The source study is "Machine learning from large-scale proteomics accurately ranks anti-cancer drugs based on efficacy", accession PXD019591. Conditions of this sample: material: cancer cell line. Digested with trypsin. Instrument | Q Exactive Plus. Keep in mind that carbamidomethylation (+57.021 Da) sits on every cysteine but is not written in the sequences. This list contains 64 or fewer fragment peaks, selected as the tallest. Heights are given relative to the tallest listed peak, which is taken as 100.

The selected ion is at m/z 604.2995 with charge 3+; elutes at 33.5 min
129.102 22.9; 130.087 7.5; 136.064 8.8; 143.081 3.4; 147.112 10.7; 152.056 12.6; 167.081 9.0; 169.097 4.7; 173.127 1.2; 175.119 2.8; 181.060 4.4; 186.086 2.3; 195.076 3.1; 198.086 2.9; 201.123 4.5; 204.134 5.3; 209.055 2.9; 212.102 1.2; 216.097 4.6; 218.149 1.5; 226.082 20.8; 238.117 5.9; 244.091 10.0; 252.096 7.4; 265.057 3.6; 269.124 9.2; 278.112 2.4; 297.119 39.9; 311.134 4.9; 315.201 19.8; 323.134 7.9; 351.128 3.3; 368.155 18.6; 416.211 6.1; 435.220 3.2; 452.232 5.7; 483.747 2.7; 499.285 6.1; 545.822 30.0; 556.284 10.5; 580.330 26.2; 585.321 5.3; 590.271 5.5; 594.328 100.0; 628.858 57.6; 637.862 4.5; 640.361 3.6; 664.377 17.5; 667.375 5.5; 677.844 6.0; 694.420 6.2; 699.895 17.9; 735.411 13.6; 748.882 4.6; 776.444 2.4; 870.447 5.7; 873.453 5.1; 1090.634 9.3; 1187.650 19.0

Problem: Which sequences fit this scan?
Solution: ENAAAPS[Phospho]PVRAPAPSPAK, 0.99

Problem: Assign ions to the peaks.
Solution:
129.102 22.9 y1-H2O; 130.087 7.5 y1-NH3; 136.064 8.8 n/a; 143.081 3.4 int. AA; 147.112 10.7 y1; 152.056 12.6 n/a; 167.081 9.0 n/a; 169.097 4.7 int. AP; 173.127 1.2 n/a; 175.119 2.8 n/a; 181.060 4.4 n/a; 186.086 2.3 int. NA; 195.076 3.1 n/a; 198.086 2.9 n/a; 201.123 4.5 y2-NH3; 204.134 5.3 n/a; 209.055 2.9 n/a; 212.102 1.2 n/a; 216.097 4.6 a2; 218.149 1.5 y2; 226.082 20.8 b2-H2O; 238.117 5.9 n/a; 244.091 10.0 b2; 252.096 7.4 n/a; 265.057 3.6 int. PS[Phospho]; 269.124 9.2 n/a; 278.112 2.4 n/a; 297.119 39.9 b3-H2O; 311.134 4.9 n/a; 315.201 19.8 y3; 323.134 7.9 n/a; 351.128 3.3 n/a; 368.155 18.6 b4-H2O; 416.211 6.1 n/a; 435.220 3.2 n/a; 452.232 5.7 n/a; 483.747 2.7 n/a; 499.285 6.1 y5; 545.822 30.0 y11²⁺; 556.284 10.5 n/a; 580.330 26.2 y12-H3PO4²⁺; 585.321 5.3 n/a; 590.271 5.5 n/a; 594.328 100.0 n/a; 628.858 57.6 y13-H3PO4²⁺; 637.862 4.5 n/a; 640.361 3.6 n/a; 664.377 17.5 y14-H3PO4²⁺; 667.375 5.5 y7; 677.844 6.0 y13²⁺; 694.420 6.2 n/a; 699.895 17.9 y15-H3PO4²⁺; 735.411 13.6 y16-H3PO4²⁺; 748.882 4.6 y15²⁺; 776.444 2.4 n/a; 870.447 5.7 n/a; 873.453 5.1 n/a; 1090.634 9.3 y11; 1187.650 19.0 n/a

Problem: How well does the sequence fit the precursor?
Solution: Theory gives m/z 604.2998; the error is then -0.4 ppm.

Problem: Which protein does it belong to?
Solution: Paralemmin-1 (PALM, O75781), residues 110 to 127.

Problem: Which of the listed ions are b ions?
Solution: b2.

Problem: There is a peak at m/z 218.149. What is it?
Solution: The peak at m/z 218.149 is the ion y2, which here means the last 2 residues (AK), charge 1+.